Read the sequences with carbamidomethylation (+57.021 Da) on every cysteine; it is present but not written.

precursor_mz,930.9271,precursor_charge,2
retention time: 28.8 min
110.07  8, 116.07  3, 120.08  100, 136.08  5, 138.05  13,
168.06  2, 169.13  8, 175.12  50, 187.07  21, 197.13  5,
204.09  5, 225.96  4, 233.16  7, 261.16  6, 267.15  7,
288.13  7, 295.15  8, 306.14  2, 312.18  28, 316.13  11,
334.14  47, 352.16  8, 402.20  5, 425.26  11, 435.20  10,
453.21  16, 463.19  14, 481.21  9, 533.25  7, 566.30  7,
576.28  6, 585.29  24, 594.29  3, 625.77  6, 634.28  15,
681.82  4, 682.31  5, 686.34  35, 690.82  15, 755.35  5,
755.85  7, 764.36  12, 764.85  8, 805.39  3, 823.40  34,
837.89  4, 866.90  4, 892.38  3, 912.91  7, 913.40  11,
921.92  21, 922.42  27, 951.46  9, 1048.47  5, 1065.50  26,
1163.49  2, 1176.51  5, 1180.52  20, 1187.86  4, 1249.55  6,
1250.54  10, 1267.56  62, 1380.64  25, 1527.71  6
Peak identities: 175.12 y(1), 312.18 y(2), 425.26 y(3), 585.29 y(4), 686.34 y(5), 823.40 y(6), 951.46 y(7), 1065.50 y(8), 533.25 y(8)++, 1180.52 y(9), 1267.56 y(10), 634.28 y(10)++, 1380.64 y(11), 690.82 y(11)++, 1527.71 y(12), 764.36 y(12)++, 837.89 y(13)++, 187.07 b(2), 334.14 b(3), 481.21 b(4), 594.29 b(5), 805.39 y(6)-H2O, 1048.47 y(8)-NH3, 1163.49 y(9)-NH3, 1249.55 y(10)-H2O, 1250.54 y(10)-NH3, 625.77 y(10)-NH3++, 681.82 y(11)-H2O++, 682.31 y(11)-NH3++, 755.35 y(12)-H2O++, 755.85 y(12)-NH3++, 316.13 b(3)-H2O, 463.19 b(4)-H2O, 576.28 b(5)-H2O, 892.38 b(8)-H2O, 306.14 a(3), 453.21 a(4), 566.30 a(5), 921.92 p-H2O++, 922.42 p-NH3++, 233.16 int(FL-CO), 261.16 int(FL), 352.16 int(GFF), 110.07 immonium H, 120.08 immonium F
First choice: EGFFLSDNQHTCIHR, very strong, 99%
Formula: C80H117N25O25S; Calculated monoisotopic mass: 1859.8373 Da; Precursor mass error: +1.3 ppm; Explained intensity: 86%; Backbone bonds with an ion: 13 of 14; Protein: Signal peptide, CUB and EGF-like domain-containing protein 2 (SCUBE2, Q9NQ36); Location: 156-170; Organism: Homo sapiens; Measured neutral mass: 1859.840 Da; Order taken from the database: E1-G2

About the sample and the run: This sample is of Homo sapiens origin. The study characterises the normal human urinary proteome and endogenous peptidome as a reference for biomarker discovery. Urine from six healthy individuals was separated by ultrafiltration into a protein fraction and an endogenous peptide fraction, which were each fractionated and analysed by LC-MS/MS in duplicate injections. Recorded for this sample: material: urine; clinical group: healthy; extract: protein fraction (ultrafiltration retentate, digested); fraction: fraction 7-9; method: LC-MS/MS, Q Exactive. The data were collected using HCD fragmentation.